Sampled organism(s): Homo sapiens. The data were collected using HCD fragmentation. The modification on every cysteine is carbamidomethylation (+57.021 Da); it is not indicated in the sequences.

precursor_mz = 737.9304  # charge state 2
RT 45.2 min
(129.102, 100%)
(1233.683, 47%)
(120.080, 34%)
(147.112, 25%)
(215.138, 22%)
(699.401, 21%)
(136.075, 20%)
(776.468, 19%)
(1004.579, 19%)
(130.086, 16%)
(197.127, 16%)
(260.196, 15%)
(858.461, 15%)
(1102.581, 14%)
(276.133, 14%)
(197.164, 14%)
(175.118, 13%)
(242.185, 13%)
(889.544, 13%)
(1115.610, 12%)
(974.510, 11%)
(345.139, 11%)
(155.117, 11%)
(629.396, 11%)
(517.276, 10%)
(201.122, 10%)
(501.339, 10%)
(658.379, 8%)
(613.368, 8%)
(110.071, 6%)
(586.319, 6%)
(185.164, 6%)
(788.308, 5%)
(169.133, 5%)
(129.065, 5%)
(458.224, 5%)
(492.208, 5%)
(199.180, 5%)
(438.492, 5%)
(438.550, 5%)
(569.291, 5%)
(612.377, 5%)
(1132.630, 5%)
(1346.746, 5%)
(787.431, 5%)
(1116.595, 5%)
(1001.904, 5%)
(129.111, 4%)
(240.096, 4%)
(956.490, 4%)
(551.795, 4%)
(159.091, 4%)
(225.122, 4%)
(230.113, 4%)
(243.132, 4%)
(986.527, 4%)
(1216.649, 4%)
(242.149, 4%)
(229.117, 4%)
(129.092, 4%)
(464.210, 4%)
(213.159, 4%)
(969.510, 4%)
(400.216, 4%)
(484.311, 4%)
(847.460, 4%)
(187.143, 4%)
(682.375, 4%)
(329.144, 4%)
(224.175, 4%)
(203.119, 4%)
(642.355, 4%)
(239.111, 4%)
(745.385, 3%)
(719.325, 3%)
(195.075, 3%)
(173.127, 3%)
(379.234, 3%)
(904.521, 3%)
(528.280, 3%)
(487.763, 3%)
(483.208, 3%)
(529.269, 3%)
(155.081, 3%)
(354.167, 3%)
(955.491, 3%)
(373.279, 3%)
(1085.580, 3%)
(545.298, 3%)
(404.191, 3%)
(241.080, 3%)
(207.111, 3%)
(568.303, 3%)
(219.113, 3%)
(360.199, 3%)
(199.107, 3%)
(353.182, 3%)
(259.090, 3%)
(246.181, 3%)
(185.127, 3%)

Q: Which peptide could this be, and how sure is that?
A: KITQDIFQQLLK
ID confidence: 99%

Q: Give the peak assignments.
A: {"F immonium": 120.080, "y1-18": 129.102, "y1-17": 130.086, "y1": 147.112, "b2-18": 224.175, "b2": 242.185, "y2": 260.196, "TQD internal": 345.139, "y3": 373.279, "FQQ internal": 404.191, "ITQD internal": 458.224, "y4-17": 484.311, "b8^2+": 487.763, "y4": 501.339, "IFQQ internal": 517.276, "b9^2+": 551.795, "b5-18": 568.303, "b5-17": 569.291, "b5": 586.319, "y5-17": 612.377, "y5": 629.396, "b6-17": 682.375, "b6": 699.401, "y6": 776.468, "y7": 889.544, "y8": 1004.579, "b9": 1102.581, "y9-17": 1115.610, "y9": 1132.630, "y10-17": 1216.649, "y10": 1233.683, "y11": 1346.746}

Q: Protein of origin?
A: Methionine--tRNA ligase, cytoplasmic (MARS1, P56192), residues 364 to 375.

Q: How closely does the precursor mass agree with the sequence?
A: Error -6.3 ppm vs. calculated m/z 737.9350.